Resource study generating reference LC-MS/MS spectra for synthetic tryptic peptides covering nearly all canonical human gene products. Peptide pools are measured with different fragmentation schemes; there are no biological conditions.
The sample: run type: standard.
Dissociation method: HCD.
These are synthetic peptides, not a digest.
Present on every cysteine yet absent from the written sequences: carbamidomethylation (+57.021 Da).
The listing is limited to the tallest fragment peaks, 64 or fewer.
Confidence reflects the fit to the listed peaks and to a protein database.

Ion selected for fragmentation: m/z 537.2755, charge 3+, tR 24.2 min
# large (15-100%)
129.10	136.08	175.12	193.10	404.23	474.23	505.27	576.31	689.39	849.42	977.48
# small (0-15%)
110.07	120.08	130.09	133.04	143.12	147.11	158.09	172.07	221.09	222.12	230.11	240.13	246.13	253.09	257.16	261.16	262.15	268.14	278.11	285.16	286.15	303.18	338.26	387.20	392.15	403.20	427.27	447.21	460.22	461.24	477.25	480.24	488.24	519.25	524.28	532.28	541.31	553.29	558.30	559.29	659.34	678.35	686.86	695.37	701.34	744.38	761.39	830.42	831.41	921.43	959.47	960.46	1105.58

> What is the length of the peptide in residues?
14 residues.

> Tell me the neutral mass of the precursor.
1608.805 Da [(m/z − 1.00728) × 3].

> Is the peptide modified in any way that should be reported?
No modification to report.

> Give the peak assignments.
175.12 is y1 +R; 303.18 is y2 +Q; 404.23 is y3 +T; 505.27 is y4 +T; 576.31 is y5 +A; 689.39 is y6 +L; 849.42 is y7 +C; 977.48 is y8 +Q; 1105.58 is y9 +K; 553.29 is y9^2+; 695.37 is y12^2+ +NGL; 221.09 is b2 +GY; 392.15 is b4 +NG; 761.39 is b7 +LKQ; 921.43 is b8 +C; 158.09 is y1-NH3; 286.15 is y2-NH3; 387.20 is y3-NH3; 488.24 is y4-NH3; 558.30 is y5-H2O; 831.41 is y7-H2O; 959.47 is y8-H2O; 960.46 is y8-NH3; 480.24 is y8-H2O^2+; 686.86 is y12-NH3^2+; 193.10 is a2; 172.07 is internal NG; 230.11 is internal TQ; 257.16 is internal KQ; 278.11 is internal YN; 285.16 is internal NGL; 427.27 is internal GLKQ; 133.04 is C(cam) immonium; 136.08 is Y immonium

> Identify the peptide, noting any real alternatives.
- GYNGLKQCLATTQR [99%]

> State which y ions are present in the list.
y1, y2, y3, y4, y5, y6, y7, y8, y9 and y12.

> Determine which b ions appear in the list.
b2, b4, b7 and b8.